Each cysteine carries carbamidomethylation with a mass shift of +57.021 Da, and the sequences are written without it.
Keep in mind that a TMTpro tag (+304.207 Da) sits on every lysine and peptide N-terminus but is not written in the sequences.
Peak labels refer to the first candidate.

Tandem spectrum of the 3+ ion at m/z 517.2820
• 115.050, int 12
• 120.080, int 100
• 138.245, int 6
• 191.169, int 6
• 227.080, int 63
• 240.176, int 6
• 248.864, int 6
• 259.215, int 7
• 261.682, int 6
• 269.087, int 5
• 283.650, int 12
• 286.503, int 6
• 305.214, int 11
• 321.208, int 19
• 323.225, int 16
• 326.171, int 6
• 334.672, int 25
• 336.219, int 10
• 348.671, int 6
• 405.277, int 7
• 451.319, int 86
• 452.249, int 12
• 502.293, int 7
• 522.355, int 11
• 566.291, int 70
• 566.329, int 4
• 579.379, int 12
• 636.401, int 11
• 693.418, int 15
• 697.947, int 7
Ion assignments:
451.32: y1 +K
522.36: y2 +A
261.68: y2++
579.38: y3 +G
636.40: y4 +G
693.42: y5 +G
452.25: b1 +M[Oxidation]
566.29: b2 +N
502.29: b2-CH4SO
115.05: internal GG
120.08: imm(F)
305.21: cleaved tag
Call: M[Oxidation]NFGSGGGAK [high, 99%]
Modified residues: oxidation on M1 | Backbone bonds with an ion: 7 of 9 | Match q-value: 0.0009 | Precursor neutral mass: 1548.824 Da | Order taken from the database: F3-S5

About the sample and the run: Protease for the digest: trypsin. The instrument in this experiment was Orbitrap Exploris 480. Charge deconvolution was applied to those fragments whose charge was readable.